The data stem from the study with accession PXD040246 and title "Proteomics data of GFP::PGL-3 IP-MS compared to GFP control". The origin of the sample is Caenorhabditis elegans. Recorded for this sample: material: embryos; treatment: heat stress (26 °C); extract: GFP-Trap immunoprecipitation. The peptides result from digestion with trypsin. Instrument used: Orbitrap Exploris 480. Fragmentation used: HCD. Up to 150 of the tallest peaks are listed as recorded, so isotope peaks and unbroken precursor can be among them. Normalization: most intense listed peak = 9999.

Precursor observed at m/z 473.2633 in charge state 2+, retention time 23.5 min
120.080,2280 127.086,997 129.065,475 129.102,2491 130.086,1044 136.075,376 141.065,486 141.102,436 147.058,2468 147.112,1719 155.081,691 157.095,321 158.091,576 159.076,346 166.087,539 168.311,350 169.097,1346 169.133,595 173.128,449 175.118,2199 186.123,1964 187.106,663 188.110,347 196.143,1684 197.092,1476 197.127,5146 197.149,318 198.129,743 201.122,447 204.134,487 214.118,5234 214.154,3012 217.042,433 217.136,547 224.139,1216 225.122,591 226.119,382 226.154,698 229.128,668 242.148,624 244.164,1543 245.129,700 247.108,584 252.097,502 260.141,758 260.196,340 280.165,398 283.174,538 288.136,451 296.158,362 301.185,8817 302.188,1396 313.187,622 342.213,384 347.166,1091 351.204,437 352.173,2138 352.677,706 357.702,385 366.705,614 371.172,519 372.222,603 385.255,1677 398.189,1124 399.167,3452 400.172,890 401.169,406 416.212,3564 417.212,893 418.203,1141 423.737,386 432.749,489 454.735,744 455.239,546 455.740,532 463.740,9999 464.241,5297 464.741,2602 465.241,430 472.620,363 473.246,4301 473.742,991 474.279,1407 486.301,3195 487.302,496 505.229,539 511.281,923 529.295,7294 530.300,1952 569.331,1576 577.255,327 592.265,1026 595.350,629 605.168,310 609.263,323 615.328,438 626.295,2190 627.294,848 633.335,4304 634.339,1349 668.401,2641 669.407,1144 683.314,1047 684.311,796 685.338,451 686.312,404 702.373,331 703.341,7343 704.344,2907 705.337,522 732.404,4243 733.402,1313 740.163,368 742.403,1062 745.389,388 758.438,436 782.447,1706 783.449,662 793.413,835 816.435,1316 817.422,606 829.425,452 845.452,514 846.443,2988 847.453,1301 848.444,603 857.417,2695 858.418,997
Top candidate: VNVM(ox)TPIR
Confidence in the match: 99%
Chemical formula: C40H72N12O12S | Mass error: +0.7 ppm | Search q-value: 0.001 | Measured neutral mass: 944.512 Da | Stretches of unproven order: P6-I7
Fragment assignments: y1-NH3 158.09; y1 175.12; a2 186.12; b2-NH3 197.09; b2 214.12; b3-NH3 296.16; b3 313.19; y6-H2O++ 357.70; y6++ 366.71; y3 385.26; y4 486.30; y4 isotope 487.30; y5-H2O 615.33; y5 633.34; y5 isotope 634.34; y6-CH4SO 668.40; y6-CH4SO isotope 669.41; y6 732.40; y6 isotope 733.40; y7-CH4SO 782.45; y7-CH4SO isotope 783.45; y7-NH3 829.43; y7 846.44; y7 isotope 847.45